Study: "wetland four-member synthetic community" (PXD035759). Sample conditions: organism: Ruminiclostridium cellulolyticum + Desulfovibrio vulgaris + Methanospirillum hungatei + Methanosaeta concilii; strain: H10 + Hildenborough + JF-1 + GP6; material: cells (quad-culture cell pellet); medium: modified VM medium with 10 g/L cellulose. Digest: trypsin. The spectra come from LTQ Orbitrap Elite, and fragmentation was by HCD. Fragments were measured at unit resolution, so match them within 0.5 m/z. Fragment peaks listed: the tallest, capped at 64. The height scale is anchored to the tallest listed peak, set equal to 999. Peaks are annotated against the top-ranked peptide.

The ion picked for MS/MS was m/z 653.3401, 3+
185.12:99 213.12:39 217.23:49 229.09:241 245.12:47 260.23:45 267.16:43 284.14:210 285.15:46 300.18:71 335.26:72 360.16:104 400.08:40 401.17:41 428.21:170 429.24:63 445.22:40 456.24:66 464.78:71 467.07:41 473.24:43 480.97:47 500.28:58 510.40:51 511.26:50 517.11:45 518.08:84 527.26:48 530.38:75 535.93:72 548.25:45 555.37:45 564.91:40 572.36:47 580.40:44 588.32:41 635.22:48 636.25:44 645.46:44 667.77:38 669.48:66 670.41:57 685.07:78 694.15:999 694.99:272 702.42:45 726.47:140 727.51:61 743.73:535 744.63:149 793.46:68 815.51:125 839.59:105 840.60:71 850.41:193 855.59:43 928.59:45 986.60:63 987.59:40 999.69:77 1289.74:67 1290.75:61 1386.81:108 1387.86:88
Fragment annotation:
* 260.23 = y2+ +IK
* 510.40 = y4+ +HI
* 726.47 = y6+ +SE
* 839.59 = y7+ +I
* 986.60 = y8+ +F
* 1289.74 = y11+ +SDT
* 645.46 = y11++
* 1386.81 = y12+ +P
* 694.15 = y12++
* 743.73 = y13++ +V
* 229.09 = b3+ +GGN
* 360.16 = b4+ +M
* 473.24 = b5+ +I
* 572.36 = b6+ +V
* 669.48 = b7+ +P
* 793.46 = b15++
* 456.24 = b5-NH3+
* 555.37 = b6-NH3+
* 445.22 = a5+
* 727.51 = y6+ isotope
* 840.60 = y7+ isotope
* 987.59 = y8+ isotope
* 1290.75 = y11+ isotope
* 1387.86 = y12+ isotope
Plausible peptides: {"GGNMIVPSDTFISEHIIK": 0.99}
PTMs: none
Chemical formula: C87H140N22O27S
Theoretical neutral mass: 1956.9979 Da
Precursor error: +0.3 ppm
Matched intensity: 52%
Bonds covered: 11 of 17
Source protein: Metal dependent phosphohydrolase (Ccel_0497, B8I6I7)
Protein positions: 25-42
Taxon: Ruminiclostridium cellulolyticum
Measured neutral mass: 1956.998 Da